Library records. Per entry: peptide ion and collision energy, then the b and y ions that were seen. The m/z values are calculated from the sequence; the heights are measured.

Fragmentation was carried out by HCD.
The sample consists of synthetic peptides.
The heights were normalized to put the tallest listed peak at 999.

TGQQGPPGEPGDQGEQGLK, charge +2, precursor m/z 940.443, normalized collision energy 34
147.113	85 "y1"
159.076	57 "b2"
287.135	192 "b3"
317.218	84 "y3"
415.194	69 "b4"
445.277	75 "y4"
472.215	68 "b5"
631.341	76 "y6"
656.312	54 "y13(2+)"
704.839	594 "y14(2+)"
733.350	43 "y15(2+)"
759.400	188 "y7"
852.385	154 "b9"
931.448	82 "y9"
1028.501	999 "y10"
1214.565	151 "y12"
1311.618	276 "y13"
1408.670	307 "y14"
1465.692	226 "y15"

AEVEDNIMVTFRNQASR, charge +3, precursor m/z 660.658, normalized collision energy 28
175.119	17 "y1"
201.087	410 "b2"
300.155	79 "b3"
429.198	18 "b4"
439.733	9 "y7(2+)"
490.257	66 "y8(2+)"
539.791	72 "y9(2+)"
544.225	6 "b5"
575.290	6 "y5"
605.311	270 "y10(2+)"
658.268	8 "b6"
661.854	102 "y11(2+)"
718.875	252 "y12(2+)"
771.352	4 "b7"
776.388	598 "y13(2+)"
840.910	999 "y14(2+)"
890.444	947 "y15(2+)"
954.965	36 "y16(2+)"

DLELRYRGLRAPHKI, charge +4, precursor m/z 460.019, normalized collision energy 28
132.102	155 "y1"
229.118	54 "b2"
260.197	72 "y2"
424.911	58 "b10(3+)"
493.972	107 "y12(3+)"
494.309	60 "y4"
526.627	357 "b13(3+)"
536.986	174 "y13(3+)"
569.325	999 "b14(3+)"
789.437	18 "b13(2+)"

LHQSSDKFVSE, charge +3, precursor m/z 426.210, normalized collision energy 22
148.060	999 "y1"
233.624	13 "b4(2+)"
235.092	593 "y2"
251.150	338 "b2"
277.140	27 "b5(2+)"
334.654	24 "b6(2+)"
379.209	102 "b3"
398.701	32 "b7(2+)"
466.241	75 "b4"
472.235	400 "b8(2+)"
481.229	11 "y4"
521.769	705 "b9(2+)"
553.273	38 "b5"
565.285	460 "b10(2+)"
582.270	12 "y10(2+)"
609.324	51 "y5"
668.300	85 "b6"
724.351	81 "y6"
796.395	68 "b7"
811.383	11 "y7"
943.463	40 "b8"